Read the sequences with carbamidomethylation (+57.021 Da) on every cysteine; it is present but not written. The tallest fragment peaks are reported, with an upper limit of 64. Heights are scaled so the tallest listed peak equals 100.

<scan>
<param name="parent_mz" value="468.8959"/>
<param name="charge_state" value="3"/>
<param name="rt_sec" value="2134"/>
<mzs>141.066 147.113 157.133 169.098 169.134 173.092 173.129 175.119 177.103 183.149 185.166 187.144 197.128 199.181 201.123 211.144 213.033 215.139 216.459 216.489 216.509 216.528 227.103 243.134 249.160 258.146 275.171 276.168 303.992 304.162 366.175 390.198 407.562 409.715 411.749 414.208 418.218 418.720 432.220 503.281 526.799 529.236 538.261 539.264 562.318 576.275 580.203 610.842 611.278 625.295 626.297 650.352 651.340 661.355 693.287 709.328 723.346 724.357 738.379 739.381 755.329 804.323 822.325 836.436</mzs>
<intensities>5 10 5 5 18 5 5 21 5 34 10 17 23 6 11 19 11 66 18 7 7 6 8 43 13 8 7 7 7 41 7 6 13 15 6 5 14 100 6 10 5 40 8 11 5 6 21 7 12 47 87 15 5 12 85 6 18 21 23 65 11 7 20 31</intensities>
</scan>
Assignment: RAEGDPEFLDQK
Match confidence: 99%
Modifications: none
Molecular formula: C60H93N17O22
Bond coverage: 8 of 11
Protein match: Golgin B1 (GOLGB1, A0AAA9SMB5)
Protein's organism: Bos taurus
Order not shown by the fragments: R1-G4
Identified fragments:
- 147.113: y(1)+
- 258.146: y(2)-NH3+
- 275.171: y(2)+
- 390.198: y(3)+
- 414.208: b(4)+
- 503.281: y(4)+
- 529.236: b(5)+
- 626.297: b(6)+
- 650.352: y(5)+
- 755.329: b(7)+

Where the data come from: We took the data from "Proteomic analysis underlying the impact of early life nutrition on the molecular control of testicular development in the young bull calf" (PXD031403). Source species: Bos taurus. Proteolytic enzyme: trypsin. Run on Q Exactive, fragmented with HCD.